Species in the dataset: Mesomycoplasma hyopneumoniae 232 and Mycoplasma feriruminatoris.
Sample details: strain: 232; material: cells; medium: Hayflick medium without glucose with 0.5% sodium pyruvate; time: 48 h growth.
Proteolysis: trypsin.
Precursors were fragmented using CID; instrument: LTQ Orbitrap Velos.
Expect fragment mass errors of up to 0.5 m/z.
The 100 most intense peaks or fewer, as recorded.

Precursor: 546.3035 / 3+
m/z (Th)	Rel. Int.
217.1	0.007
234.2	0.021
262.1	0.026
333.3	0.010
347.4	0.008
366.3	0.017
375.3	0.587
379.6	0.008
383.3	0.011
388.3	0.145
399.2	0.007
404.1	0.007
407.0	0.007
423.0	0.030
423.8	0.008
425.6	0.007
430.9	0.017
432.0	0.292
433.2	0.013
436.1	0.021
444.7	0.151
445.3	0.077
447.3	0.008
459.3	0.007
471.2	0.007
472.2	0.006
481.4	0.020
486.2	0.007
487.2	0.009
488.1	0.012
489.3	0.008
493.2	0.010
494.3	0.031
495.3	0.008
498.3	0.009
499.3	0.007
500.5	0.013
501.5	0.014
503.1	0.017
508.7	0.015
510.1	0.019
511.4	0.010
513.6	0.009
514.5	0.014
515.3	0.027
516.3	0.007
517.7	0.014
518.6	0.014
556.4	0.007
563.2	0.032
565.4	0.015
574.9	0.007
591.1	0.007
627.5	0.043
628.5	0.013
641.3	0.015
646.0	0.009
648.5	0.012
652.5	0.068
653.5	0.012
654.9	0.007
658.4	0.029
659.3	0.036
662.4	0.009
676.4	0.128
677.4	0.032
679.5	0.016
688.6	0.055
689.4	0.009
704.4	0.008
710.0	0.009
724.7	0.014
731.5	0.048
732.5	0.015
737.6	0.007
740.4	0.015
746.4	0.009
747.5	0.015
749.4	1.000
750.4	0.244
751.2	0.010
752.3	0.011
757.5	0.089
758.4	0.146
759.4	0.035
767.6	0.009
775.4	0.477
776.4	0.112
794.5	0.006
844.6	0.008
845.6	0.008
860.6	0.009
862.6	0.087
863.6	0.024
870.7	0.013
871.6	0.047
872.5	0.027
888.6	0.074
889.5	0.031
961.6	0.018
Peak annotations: 234.2 [a2], 262.1 [b2], 375.3 [y7++], 388.3 [b7++], 432.0 [y8++], 444.7 [b8++], 494.3 [y4], 495.3 [y4 isotope], 563.2 [b5], 652.5 [y6], 653.5 [y6 isotope], 658.4 [b6-H2O], 659.3 [b6-NH3], 676.4 [b6], 677.4 [b6 isotope], 688.6 [y13++], 731.5 [y7-H2O], 732.5 [y7-H2O isotope], 749.4 [y7], 750.4 [y7 isotope], 757.5 [b7-H2O], 758.4 [b7-NH3], 759.4 [b7-NH3 isotope], 775.4 [b7], 776.4 [b7 isotope], 862.6 [y8], 863.6 [y8 isotope], 871.6 [b8-NH3], 872.5 [b8-NH3 isotope], 888.6 [b8], 889.5 [b8 isotope]
Potential peptides:
#1 NFATEIVLPSAFSIK	very strong
Mods: none; Chemical formula: C77H121N17O22; Calculated monoisotopic mass: 1635.8872 Da; Error: +0.9 ppm; Intensity explained: 82%; Bonds covered: 7 of 14; Protein match: P110 membrane protein (p110, Q600G1); Protein positions: 184-198; Organism: Mesomycoplasma hyopneumoniae; Precursor neutral mass: 1635.889 Da